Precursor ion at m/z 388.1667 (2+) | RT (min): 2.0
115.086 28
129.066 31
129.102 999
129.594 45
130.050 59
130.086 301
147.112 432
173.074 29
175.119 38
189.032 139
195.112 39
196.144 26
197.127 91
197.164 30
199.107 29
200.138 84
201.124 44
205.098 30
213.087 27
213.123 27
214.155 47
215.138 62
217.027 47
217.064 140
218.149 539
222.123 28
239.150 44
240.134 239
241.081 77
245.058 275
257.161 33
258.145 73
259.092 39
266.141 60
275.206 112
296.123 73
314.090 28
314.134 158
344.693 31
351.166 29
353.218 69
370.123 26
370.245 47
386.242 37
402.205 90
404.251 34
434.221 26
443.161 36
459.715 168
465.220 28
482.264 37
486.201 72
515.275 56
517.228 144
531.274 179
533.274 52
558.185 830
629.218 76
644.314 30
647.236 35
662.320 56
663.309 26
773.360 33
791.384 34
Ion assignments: y1-H2O = 129.102, y1-NH3 = 130.086, y1 = 147.112, int PT = 199.107, y2-H2O = 200.138, y2-NH3 = 201.124, a2 = 217.064, y2 = 218.149, b2 = 245.058, y5++ = 266.141, int D[Dehydrated]PT = 296.123, int PTD = 314.134, y4 = 434.221, b4 = 443.161, y5 = 531.274, b5 = 558.185, b6 = 629.218
Candidates, best first:
- M[Oxidation]D[Dehydrated]PTDAK | 90%
PTMs: oxidation on M1 and dehydration on D2 | Mass error: -3.8 ppm | Bonds covered: 5 of 6 | Neutral mass: 774.319 Da

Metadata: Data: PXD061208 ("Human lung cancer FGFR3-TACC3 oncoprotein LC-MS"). Species sampled: Homo sapiens. Experimental condition: strain: A549; material: cell lysate immunoprecipitate; genotype: FGFR3 overexpression; extract: anti-FLAG immunoprecipitation. The digesting enzyme was trypsin. Spectra were acquired by HCD fragmentation; the instrument was Orbitrap Exploris 480.